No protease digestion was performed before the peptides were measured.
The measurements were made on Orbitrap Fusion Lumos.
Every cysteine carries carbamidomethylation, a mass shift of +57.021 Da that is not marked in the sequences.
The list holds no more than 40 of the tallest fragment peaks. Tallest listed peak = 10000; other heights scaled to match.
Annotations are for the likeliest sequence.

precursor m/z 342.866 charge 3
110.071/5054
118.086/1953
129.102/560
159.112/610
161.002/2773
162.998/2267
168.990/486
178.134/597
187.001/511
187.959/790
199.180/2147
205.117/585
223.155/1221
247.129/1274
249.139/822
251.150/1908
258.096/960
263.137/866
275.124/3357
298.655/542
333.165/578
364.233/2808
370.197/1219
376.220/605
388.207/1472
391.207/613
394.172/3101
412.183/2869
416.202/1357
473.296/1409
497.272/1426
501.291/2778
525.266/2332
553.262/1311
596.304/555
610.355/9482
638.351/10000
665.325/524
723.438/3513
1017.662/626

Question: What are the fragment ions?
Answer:
118.086: y1
205.117: y2
364.233: b3
501.291: b4
251.150: b4 2+
638.351: b5
376.220: b6 2+
199.180: a2
473.296: a4
610.355: a5
388.207: internal LHH
412.183: internal HHH
525.266: internal LHHH
110.071: imm. H

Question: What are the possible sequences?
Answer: ILHHHIASV (99%)

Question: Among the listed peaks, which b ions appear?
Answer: b3, b4, b5 and b6.